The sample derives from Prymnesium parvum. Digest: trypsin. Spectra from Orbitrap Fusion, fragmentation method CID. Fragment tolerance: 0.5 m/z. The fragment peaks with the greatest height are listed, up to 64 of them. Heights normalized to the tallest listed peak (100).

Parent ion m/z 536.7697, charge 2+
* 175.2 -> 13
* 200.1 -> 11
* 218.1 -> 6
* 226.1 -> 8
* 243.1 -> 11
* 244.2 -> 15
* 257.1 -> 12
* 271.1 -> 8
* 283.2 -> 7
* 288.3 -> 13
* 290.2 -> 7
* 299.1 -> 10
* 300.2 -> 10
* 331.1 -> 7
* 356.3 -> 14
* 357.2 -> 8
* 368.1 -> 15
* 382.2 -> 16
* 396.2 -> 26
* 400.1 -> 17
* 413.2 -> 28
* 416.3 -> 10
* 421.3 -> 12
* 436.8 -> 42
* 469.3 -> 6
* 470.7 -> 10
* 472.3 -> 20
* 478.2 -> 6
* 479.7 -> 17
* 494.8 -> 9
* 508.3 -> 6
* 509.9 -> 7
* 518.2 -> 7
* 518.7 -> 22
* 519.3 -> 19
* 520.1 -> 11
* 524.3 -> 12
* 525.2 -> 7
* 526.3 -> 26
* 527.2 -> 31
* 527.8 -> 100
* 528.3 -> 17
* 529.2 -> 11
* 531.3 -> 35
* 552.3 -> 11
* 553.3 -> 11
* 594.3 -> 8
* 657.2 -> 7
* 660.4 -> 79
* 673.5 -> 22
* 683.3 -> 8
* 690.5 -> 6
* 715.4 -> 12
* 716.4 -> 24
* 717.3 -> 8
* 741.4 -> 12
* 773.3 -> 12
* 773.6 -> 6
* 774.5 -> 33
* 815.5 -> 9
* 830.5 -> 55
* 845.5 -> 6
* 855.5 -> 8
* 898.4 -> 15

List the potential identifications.
GGQGLEDQLR (confidence 99%)

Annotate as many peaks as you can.
m/z 175.2: y(1)
m/z 288.3: y(2)
m/z 416.3: y(3)
m/z 531.3: y(4)
m/z 660.4: y(5)
m/z 773.6: y(6)
m/z 830.5: y(7)
m/z 508.3: y(9)++
m/z 243.1: b(3)
m/z 300.2: b(4)
m/z 413.2: b(5)
m/z 657.2: b(7)
m/z 898.4: b(9)
m/z 226.1: b(3)-NH3
m/z 283.2: b(4)-NH3
m/z 396.2: b(5)-NH3
m/z 524.3: b(6)-H2O
m/z 527.8: precursor-H2O++

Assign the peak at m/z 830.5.
m/z: 830.5 | Ion: y(7) | Description: the last 7 residues (GLEDQLR), charge 1+

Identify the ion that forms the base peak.
For m/z 527.8, the assignment is precursor-H2O++: the whole peptide after loss of water.

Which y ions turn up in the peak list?
y1, y2, y3, y4, y5, y6, y7 and y9.

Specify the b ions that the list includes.
b3, b4, b5, b7 and b9.